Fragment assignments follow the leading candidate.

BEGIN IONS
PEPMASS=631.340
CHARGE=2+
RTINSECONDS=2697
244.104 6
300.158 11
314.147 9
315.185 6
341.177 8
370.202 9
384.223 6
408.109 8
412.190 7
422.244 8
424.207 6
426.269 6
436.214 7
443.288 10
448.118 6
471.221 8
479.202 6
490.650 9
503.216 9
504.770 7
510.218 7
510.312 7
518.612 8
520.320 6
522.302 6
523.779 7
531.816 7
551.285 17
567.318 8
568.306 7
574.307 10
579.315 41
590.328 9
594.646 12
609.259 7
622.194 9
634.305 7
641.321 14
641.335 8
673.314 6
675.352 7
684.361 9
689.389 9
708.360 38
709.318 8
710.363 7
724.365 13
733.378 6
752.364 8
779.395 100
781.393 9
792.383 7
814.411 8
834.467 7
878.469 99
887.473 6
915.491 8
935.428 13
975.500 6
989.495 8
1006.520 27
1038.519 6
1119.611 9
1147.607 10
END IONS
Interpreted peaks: b4 = 384.223; y4 = 522.302; y5 = 579.315; y6 = 708.360; y7 = 779.395; y8 = 878.469; b9 = 887.473; y9-NH3 = 989.495; y9 = 1006.520; y10 = 1119.611
Best hit: AALQVAEGFISR (99%)
Modifications: none
Formula: C56H92N16O17
Calculated mass: 1260.6826 Da
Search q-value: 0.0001
Peptide ends: one end was not made by the enzyme
Residues whose order the peaks leave open: I10-R12

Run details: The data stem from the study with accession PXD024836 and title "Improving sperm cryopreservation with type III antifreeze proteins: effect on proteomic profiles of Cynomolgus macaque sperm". The study asks how antifreeze protein III (AFP III) protects cynomolgus macaque sperm during cryopreservation. Sperm proteomes of three groups were compared: fresh sperm, sperm frozen-thawed without AFP III, and sperm frozen-thawed with 0.1 µg/ml AFP III. Sample conditions: organism: Macaca fascicularis; material: sperm. Digestion protease: trypsin. For these measurements the instrument was timsTOF Pro.